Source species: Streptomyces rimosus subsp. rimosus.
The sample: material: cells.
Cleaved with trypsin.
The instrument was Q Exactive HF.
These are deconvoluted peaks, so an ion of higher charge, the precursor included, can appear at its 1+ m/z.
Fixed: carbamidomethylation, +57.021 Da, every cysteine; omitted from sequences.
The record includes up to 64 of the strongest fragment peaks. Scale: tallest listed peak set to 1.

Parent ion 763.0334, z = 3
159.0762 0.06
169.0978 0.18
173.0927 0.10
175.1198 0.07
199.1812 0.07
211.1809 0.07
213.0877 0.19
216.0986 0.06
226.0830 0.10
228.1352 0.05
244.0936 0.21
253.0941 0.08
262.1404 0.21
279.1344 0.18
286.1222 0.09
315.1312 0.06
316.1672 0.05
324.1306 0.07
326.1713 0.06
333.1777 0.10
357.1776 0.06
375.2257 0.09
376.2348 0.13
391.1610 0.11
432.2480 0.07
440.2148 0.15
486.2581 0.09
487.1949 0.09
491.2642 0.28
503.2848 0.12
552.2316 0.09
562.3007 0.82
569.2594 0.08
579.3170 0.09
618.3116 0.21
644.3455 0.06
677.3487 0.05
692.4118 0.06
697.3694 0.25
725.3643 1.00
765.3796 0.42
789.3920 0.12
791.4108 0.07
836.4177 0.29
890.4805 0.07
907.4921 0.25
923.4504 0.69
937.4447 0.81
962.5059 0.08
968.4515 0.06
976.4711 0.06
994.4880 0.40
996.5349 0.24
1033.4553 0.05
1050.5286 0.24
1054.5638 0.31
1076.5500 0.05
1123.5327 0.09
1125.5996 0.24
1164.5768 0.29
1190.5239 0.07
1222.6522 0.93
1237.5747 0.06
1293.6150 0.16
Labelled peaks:
262.1404 → y2 +DK
375.2257 → y3 +I
503.2848 → y4 +Q
618.3116 → y5 +D
765.3796 → y6 +F
836.4177 → y7 +A
923.4504 → y8 +S
994.4880 → y9 +A
1123.5327 → y10 +E
1237.5747 → y11 +N
376.2348 → b3 +(+26.02)-VLH
491.2642 → b4 +D
562.3007 → b5 +A
725.3643 → b6 +Y
937.4447 → b8 +PD
1050.5286 → b9 +L
1164.5768 → b10 +N
1293.6150 → b11 +E
486.2581 → y4-NH3
976.4711 → y9-H2O
211.1809 → a2
697.3694 → a6
159.0762 → internal AS
213.0877 → internal PD
216.0986 → internal NE-CO
226.0830 → internal NE-H2O
228.1352 → internal LN
244.0936 → internal NE
253.0941 → internal HD
315.1312 → internal NEA
324.1306 → internal HDA
326.1713 → internal PDL
357.1776 → internal LNE
391.1610 → internal FDQ
440.2148 → internal PDLN
487.1949 → internal HDAY
569.2594 → internal PDLNE
Rank 1: (+26.02)-VLHDAYPDLNEASAFDQIDK (very likely)
Theoretical neutral mass: 2286.0804 Da
Error: -0.9 ppm
Backbone bonds with an ion: 15 of 19
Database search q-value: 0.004
Protein match: Elongation factor Tu (tuf2, A0ABY3Z539)
Residues: 35-54
Species: Streptomyces rimosus
Observed mass: 2286.078 Da